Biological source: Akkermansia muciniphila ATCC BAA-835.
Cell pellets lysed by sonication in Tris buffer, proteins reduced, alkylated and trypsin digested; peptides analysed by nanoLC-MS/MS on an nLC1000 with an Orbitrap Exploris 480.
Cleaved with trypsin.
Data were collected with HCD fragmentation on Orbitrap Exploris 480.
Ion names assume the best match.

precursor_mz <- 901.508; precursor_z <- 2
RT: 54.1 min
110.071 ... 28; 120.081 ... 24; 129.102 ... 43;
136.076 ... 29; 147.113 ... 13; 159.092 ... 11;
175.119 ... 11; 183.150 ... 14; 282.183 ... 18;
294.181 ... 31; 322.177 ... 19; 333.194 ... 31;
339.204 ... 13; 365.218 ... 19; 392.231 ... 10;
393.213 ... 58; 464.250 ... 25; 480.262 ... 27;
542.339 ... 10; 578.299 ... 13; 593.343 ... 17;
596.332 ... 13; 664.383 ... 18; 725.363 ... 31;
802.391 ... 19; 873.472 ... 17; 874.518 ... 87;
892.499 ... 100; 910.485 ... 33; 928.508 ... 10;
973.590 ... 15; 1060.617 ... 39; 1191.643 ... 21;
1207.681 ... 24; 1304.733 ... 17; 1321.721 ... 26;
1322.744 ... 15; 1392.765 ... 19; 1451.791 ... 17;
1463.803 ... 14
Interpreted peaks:
- 147.113: y1 +K
- 333.194: y2 +W
- 480.262: y3 +F
- 593.343: y4 +L
- 664.383: y5 +A
- 874.518: y7 +PI
- 973.590: y8 +V
- 1060.617: y9 +S
- 1207.681: y10 +F
- 1321.721: y11 +N
- 1392.765: y12 +A
- 1463.803: y13 +A
- 339.204: b3 +QPL
- 1322.744: b13
- 129.102: y1-H2O
- 322.177: b3-NH3
- 392.231: b4-H2O
- 393.213: b4-NH3
- 464.250: b5-NH3
- 578.299: b6-NH3
- 725.363: b7-NH3
- 910.485: b9-H2O
- 1191.643: b12-H2O
- 1304.733: b13-H2O
- 1451.791: b14-H2O
- 892.499: precursor-H2O++
- 282.183: PLA internal
- 120.081: immonium F
- 159.092: immonium W
Best match: QPLAANFSVPIALFWK [99%]
Formula: C89H132N20O20
Monoisotopic mass: 1800.9927 Da
Bond coverage: 12 of 15
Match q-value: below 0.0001
Protein match: Alpha/beta hydrolase (Amuc_0194, B2UM89)
Location: 199-214
Observed mass: 1801.001 Da